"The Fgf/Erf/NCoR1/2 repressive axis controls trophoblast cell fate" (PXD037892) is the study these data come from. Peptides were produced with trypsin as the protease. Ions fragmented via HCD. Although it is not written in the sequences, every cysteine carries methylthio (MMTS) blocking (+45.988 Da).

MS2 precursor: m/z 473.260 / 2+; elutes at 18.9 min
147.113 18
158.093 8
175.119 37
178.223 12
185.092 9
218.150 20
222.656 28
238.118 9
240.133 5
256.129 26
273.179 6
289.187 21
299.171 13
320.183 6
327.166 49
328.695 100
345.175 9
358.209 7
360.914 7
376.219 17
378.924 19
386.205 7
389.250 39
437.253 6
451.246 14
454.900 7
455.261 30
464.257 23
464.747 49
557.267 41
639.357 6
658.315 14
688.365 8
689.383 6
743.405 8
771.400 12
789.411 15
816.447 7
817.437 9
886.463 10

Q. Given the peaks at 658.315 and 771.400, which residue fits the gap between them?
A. Between the peaks lies a gap of 113.085, matching leucine or isoleucine (L/I), for which the residue mass is 113.084.

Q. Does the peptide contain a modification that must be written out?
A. Negative.

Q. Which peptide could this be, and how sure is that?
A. RTSPDTLR
Est. probability: 0.99

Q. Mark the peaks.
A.
464.747	parent-NH3^2
557.267	b5
389.250	y3
175.119	y1
464.257	parent-H2O^2
789.411	y7
658.315	b6
771.400	b7
158.093	y1-NH3
743.405	a7
688.365	y6
386.205	b7^2

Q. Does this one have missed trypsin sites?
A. 1: after R1.

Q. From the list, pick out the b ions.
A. b5, b6 and b7.

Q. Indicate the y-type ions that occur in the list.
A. y1, y3, y6 and y7.